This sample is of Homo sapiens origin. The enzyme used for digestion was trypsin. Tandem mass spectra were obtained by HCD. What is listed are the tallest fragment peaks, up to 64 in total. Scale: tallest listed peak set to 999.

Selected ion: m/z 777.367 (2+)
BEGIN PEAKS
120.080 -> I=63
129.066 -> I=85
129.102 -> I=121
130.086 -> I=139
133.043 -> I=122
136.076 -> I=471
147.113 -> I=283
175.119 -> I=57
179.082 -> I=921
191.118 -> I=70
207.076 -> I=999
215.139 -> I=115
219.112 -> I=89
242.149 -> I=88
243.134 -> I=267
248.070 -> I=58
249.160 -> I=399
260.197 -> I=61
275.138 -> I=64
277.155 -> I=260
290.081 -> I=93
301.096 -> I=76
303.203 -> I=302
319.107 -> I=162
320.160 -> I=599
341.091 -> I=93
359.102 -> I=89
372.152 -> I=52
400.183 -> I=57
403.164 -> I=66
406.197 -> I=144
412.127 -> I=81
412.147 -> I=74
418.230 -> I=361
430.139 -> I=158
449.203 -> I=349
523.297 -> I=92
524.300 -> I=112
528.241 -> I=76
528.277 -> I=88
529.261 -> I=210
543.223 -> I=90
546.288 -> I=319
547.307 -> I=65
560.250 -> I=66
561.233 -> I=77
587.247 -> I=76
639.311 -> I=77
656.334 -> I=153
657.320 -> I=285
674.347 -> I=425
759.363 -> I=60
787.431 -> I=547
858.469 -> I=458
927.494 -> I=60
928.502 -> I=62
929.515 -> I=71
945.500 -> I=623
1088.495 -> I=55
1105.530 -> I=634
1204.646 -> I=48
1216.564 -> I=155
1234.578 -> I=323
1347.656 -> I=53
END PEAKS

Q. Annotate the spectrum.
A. 207.076: b1+, 179.082: a1+, 1105.530: y10+, 945.500: y9+, 320.160: b2+, 787.431: y7+, 136.076: imm(Y), 858.469: y8+, 674.347: y6+, 418.230: y4+, 449.203: b3+, 1234.578: y11+, 546.288: y5+, 303.203: y3+, 657.320: y6-NH3+, 147.113: y1+, 243.134: int(LE), 529.261: y5-NH3+, 319.107: int(C[Carbamidomethyl]SA), 1216.564: y11-H2O+, 656.334: y6-H2O+, 130.086: y1-NH3+, 133.043: imm(C(cam)), 129.102: y1-H2O+, 215.139: int(LE-CO), 290.081: int(EC[Carbamidomethyl]), 528.277: y5-H2O+, 242.149: int(LQ), 301.096: int(C[Carbamidomethyl]SA-H2O), 403.164: int(LEC[Carbamidomethyl]), 928.502: y9-H2O+ iso1, 927.494: y9-H2O+, 248.070: int(C[Carbamidomethyl]S), 400.183: int(QDGV), 1088.495: y10-NH3+, 1347.656: y12+, 372.152: int(QQD)

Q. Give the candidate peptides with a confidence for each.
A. [Carbamyl]-YLEC[Carbamidomethyl]SALQQDGVK, 99%

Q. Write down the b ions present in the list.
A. b1, b2 and b3.

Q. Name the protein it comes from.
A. Rho-related GTP-binding protein RhoG (RHOG, P84095), residues 154 to 166.